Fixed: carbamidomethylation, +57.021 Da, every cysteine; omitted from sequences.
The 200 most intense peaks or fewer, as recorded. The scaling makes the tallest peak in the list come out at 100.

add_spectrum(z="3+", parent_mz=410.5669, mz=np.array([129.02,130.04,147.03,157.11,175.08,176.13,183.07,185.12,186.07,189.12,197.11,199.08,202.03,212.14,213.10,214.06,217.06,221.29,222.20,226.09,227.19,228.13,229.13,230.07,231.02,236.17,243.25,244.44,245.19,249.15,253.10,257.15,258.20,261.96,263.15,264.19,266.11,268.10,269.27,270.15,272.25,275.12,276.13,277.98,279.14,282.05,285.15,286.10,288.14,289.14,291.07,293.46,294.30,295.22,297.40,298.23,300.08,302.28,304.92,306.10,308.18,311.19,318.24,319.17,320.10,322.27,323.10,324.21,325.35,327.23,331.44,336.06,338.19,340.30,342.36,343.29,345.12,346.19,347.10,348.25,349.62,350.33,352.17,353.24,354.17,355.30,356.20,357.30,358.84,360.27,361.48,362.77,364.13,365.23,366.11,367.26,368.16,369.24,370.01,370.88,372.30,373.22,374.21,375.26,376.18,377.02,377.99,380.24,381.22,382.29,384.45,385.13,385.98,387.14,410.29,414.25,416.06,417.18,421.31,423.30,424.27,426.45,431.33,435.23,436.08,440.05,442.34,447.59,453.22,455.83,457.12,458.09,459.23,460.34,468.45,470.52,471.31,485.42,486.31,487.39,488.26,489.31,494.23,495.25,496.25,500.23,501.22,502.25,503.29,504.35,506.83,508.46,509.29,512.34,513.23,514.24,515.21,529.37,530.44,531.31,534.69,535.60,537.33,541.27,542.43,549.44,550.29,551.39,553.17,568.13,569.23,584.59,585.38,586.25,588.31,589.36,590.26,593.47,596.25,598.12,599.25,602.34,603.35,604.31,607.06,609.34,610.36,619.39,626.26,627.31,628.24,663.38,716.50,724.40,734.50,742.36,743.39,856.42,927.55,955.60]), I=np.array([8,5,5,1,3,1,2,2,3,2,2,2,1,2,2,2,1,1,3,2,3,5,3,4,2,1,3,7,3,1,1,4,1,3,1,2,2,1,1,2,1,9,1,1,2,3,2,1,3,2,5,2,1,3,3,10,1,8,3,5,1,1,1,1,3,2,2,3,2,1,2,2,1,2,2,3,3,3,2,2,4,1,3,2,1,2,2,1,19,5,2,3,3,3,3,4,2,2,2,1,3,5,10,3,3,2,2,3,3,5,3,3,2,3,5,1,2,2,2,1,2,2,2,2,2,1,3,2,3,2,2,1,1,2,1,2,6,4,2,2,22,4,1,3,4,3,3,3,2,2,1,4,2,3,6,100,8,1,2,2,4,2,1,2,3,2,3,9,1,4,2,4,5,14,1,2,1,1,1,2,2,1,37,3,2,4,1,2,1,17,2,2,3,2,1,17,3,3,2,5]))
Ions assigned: 175.08 (y1) | 288.14 (y2) | 302.28 (y5++) | 343.29 (b3) | 358.84 (y6++) | 488.26 (y4) | 489.31 (y4 iso1) | 514.24 (b5) | 515.21 (b5 iso1) | 551.39 (y10++) | 586.25 (y5-NH3) | 603.35 (y5) | 604.31 (y5 iso1) | 627.31 (b6) | 628.24 (b6 iso1) | 742.36 (b7) | 743.39 (b7 iso1)
Leading candidate: KITGNLDAELR (prob. 99%)
Formula: C52H92N16O18
Precursor error: +1.1 ppm
Matched intensity: 37%
Cleavages seen: 7 of 10
Protein match: Cilia- and flagella-associated protein 73 (Cfap73, J3QPZ5)

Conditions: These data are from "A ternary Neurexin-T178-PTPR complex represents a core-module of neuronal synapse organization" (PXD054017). Species in the dataset: Mus musculus and Rattus norvegicus. Sample conditions: material: brain membrane fraction; treatment: affinity purification with anti-NRX1-3; method: Orbitrap Elite, CID top10. Peptides were produced with trypsin as the protease. Low-resolution MS/MS; allow 0.5 m/z on fragment masses.